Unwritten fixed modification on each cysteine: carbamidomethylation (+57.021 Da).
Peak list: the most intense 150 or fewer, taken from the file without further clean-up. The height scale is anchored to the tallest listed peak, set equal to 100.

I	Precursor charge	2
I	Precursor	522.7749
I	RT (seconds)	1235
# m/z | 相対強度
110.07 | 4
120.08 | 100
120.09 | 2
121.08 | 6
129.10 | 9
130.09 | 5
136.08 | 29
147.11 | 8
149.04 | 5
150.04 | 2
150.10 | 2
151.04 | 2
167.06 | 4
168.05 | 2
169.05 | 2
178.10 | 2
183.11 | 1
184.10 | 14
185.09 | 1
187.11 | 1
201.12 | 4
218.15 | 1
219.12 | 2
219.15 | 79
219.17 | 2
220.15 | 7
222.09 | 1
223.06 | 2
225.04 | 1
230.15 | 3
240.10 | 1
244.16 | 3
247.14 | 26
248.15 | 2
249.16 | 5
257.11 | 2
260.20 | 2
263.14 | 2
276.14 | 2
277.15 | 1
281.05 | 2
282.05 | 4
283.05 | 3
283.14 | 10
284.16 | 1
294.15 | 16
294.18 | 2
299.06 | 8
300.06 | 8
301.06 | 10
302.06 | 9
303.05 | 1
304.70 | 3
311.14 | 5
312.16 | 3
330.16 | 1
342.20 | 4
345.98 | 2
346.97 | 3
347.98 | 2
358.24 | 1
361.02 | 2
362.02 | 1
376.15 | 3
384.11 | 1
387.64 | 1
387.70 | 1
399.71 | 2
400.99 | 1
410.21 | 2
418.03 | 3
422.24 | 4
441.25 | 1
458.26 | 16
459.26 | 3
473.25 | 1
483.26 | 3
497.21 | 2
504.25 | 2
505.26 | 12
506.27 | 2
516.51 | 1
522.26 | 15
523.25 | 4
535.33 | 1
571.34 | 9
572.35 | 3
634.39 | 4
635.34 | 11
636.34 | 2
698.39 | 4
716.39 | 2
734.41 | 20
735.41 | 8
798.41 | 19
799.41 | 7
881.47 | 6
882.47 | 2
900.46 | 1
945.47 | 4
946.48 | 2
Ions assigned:
mz,ion
147.11,y1 +K
294.15,y2 +M[+15.9949]
635.34,y4 +LK[+100.0160]
798.41,y5 +Y
399.71,y5(2+)
945.47,y6 +F
473.25,y6(2+)
247.14,b2 +VF
410.21,b3 +Y
129.10,y1-H2O
130.09,y1-NH3
230.15,y2-CH4SO
276.14,y2-H2O
458.26,y3-CH4SO
504.25,y3-H2O
571.34,y4-CH4SO
734.41,y5-CH4SO
881.47,y6-CH4SO
219.15,a2
283.14,int FY-CO
311.14,int FY
342.20,int LK[+100.0160]
376.15,int K[+100.0160]M[+15.9949]
505.26,int YLK[+100.0160]
120.08,F immonium
136.08,Y immonium
121.08,F immonium 13C
220.15,a2 13C
248.15,b2 13C
459.26,y3-CH4SO 13C
506.27,int YLK[+100.0160] 13C
572.35,y4-CH4SO 13C
636.34,y4 13C
735.41,y5-CH4SO 13C
799.41,y5 13C
Top hit: VFYLK[+100.0160]M[+15.9949]K
Chance of being right: 99%
Theoretical neutral mass: 1043.5362 Da
Precursor error: -0.9 ppm
Explained intensity: 69%
Cleavages seen: 5 of 6
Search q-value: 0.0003
Precursor neutral mass: 1043.535 Da
Order not shown by the fragments: L4-K5

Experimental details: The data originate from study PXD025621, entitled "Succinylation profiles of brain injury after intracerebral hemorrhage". The sample was taken from Mus musculus. Proteins were subjected to digestion with trypsin. Instrument = Q Exactive HF; fragmentation = HCD.